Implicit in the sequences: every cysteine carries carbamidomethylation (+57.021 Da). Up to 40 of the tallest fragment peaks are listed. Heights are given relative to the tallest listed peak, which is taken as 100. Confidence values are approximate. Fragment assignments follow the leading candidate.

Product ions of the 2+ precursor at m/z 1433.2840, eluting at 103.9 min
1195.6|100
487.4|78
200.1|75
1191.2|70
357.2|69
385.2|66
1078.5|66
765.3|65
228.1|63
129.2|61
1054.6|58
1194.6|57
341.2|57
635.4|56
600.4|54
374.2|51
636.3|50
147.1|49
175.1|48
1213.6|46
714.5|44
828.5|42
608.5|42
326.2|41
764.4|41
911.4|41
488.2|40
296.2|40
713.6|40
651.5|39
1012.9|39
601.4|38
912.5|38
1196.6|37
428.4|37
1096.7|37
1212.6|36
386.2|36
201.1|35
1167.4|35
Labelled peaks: y1 = 147.1, y3 = 374.2, y4 = 487.4, y5 = 600.4, y6 = 713.6, y7 = 828.5, b4 = 385.2, b6 = 635.4, b7 = 764.4, b8 = 911.4, b11 = 1212.6, y1-H2O = 129.2, b11-H2O = 1194.6, a4 or y3-NH3 = 357.2
Possible peptides: {"IDGVLHEFTTVPGVKEDVTDIILNLK": "90%"}
Mods: none
Chemical formula: C130H213N31O41
Calculated monoisotopic mass: 2864.5535 Da
Precursor error: -0.0 ppm
Share of listed intensity explained: 37%
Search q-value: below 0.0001
Taxon: Mycolicibacterium smegmatis
Order taken from the database: I1-V4, L5-H6, T9-V11, P12-T19, N24-L25

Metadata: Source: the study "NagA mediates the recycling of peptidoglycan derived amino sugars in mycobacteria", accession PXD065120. Species: Mycolicibacterium smegmatis. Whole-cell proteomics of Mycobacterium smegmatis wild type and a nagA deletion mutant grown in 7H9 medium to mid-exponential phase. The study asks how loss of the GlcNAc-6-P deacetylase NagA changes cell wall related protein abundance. The sample: material: whole cells; medium: Middlebrook 7H9; time: mid-exponential phase (OD600 0.8); genotype: wild type. Proteins were cut into peptides with trypsin. Instrument for these spectra: Orbitrap Fusion. Fragment m/z values are accurate only to about 0.5.